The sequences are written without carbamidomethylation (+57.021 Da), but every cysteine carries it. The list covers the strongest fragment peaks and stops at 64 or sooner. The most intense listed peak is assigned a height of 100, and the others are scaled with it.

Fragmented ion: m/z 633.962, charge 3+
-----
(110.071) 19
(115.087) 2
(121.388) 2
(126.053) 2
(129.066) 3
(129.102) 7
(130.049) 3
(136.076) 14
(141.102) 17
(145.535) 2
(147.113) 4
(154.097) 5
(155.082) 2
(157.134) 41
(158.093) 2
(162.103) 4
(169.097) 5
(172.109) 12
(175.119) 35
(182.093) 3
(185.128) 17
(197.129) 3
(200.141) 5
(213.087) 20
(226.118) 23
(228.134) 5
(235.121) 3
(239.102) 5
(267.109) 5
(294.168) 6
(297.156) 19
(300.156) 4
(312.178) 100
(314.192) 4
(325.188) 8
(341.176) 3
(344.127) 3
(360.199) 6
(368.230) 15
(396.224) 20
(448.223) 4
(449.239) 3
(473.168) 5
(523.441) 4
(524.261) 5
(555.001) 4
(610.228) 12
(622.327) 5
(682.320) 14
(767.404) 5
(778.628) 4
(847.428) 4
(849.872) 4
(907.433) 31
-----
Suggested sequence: ALQAPDMEHPQGTPDHR
Confidence in the match: 0.90
Modifications: none; Elemental formula: C79H122N26O27S; Calculated monoisotopic mass: 1898.8693 Da; Share of listed intensity explained: 69%; Bond coverage: 6 of 16; Measured neutral mass: 1898.864 Da; Stretches of unproven order: A1-L2, Q3-H9, P10-Q11, G12-T13, P14-D15
Fragment matches:
110.07 → immonium H
141.10 → int. AP-CO
157.13 → a2
158.09 → y1-NH3
169.10 → int. AP
175.12 → y1
185.13 → b2
213.09 → int. PD
226.12 → int. PQ
235.12 → int. HP
267.11 → int. EH
294.17 → y2-H2O
297.16 → int. QAP
312.18 → y2
344.13 → int. PDM
473.17 → int. PDME
524.26 → y4
610.23 → int. PDMEH
682.32 → y6
849.87 → y15-NH3++
907.43 → y8

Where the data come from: In terms of species, the sample is from Arabidopsis thaliana. The study examines how abscisic acid signalling regulates mRNA translation efficiency in Arabidopsis through the RNA-binding proteins GRP7 and GRP8. In this proteomics part, FLAG-tagged ribosomal protein eL18 was immunoprecipitated from transgenic seedlings to identify ribosome-associated proteins, with wild-type Col-0 seedlings as the negative control. Conditions of this sample: material: seedlings, 3 days old; strain: Col-0; genotype: wild type (no FLAG tag); extract: anti-FLAG immunoprecipitate; method: in-gel digest, nanoLC-MS/MS Q Exactive. The digest was prepared with trypsin. The spectra were recorded with HCD fragmentation.